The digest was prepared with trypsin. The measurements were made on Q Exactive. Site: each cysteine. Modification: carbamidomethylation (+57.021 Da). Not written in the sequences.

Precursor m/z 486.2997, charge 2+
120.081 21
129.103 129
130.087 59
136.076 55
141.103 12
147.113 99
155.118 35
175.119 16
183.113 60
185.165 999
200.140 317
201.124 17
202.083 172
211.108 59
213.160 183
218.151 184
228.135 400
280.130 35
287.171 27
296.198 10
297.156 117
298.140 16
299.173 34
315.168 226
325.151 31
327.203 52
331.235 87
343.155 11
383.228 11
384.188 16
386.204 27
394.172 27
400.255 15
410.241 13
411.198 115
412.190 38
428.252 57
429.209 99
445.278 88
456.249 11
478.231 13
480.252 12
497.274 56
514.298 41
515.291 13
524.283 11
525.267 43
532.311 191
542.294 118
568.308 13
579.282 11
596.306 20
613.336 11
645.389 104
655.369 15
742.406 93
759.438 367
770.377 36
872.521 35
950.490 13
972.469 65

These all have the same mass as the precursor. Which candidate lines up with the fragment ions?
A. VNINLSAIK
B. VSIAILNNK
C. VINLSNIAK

C, which is VINLSNIAK.

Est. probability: 99%
Fragment annotation: y1-H2O+ (129.103), y1-NH3+ (130.087), y1+ (147.113), a2+ (185.165), y2-H2O+ (200.140), y2-NH3+ (201.124), int(SN) (202.083), b2+ (213.160), y2+ (218.151), int(IN) (228.135), int(NLS-H2O) (297.156), int(NIA) (299.173), int(NLS) (315.168), b3+ (327.203), y3+ (331.235), int(SNIA) (386.204), y4-NH3+ (428.252), int(NLSN) (429.209), y4+ (445.278), y5-H2O+ (514.298), y5+ (532.311), y6+ (645.389), y7-NH3+ (742.406), y7+ (759.438), y8+ (872.521)